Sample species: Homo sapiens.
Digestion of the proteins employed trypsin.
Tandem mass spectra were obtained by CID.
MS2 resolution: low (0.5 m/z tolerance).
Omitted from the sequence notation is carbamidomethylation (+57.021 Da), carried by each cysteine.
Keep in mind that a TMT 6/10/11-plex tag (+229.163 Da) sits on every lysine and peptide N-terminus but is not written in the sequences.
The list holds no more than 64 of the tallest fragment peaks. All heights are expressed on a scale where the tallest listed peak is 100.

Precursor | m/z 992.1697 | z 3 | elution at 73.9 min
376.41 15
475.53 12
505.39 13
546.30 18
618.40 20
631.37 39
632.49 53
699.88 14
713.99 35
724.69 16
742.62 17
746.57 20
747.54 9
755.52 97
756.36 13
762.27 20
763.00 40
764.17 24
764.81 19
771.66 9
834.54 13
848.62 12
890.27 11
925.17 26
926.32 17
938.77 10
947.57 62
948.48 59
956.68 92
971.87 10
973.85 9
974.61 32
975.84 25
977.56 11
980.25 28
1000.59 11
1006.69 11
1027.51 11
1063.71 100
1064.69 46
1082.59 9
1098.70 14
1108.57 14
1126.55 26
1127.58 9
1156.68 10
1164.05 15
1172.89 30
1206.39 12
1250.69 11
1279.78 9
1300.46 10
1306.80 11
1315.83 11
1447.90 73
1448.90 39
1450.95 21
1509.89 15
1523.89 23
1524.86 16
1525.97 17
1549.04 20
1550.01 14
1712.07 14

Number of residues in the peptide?
24 residues.

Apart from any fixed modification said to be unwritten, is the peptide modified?
No, nothing to report.

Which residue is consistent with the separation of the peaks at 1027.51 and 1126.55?
The gap comes to 99.04. The residue that fits is valine (V), residue mass 99.07.

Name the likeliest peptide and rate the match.
1. DNGDGTHTVHYTPATDGPYTVAVK (0.99)

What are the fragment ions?
y1 = 376.41 | y2 = 475.53 | y3 = 546.30 | y5 = 746.57 | y7 = 1006.69 | y8 = 1063.71 | y10 = 1279.78 | y12 = 1447.90 | y12^2 = 724.69 | y13 = 1549.04 | y14 = 1712.07 | y15^2 = 925.17 | y16^2 = 974.61 | y20^2 = 1172.89 | y23^2 = 1315.83 | b4 = 631.37 | b8 = 1027.51 | b9 = 1126.55 | b10^2 = 632.49 | b11^2 = 713.99 | b12^2 = 764.81 | b14^2 = 848.62 | b16^2 = 956.68 | b22^2 = 1250.69 | b23^2 = 1300.46 | y23-18^2 = 1306.80 | b9-18 = 1108.57 | b12-18^2 = 755.52 | b16-18^2 = 947.57 | b20-18^2 = 1156.68 | y5+i = 747.54 | y8+i = 1064.69 | b9+i = 1127.58 | y12+i = 1448.90 | y13+i = 1550.01

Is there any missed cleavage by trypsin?
The peptide contains none.

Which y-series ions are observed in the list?
y1, y2, y3, y5, y7, y8, y10, y12, y13, y14, y15, y16, y20 and y23.

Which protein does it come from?
Filamin-C (FLNC, Q14315), residues 1495 to 1518.

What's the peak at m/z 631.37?
The ion at m/z 631.37 is b4, corresponding to the first 4 residues (DNGD), charge 1+.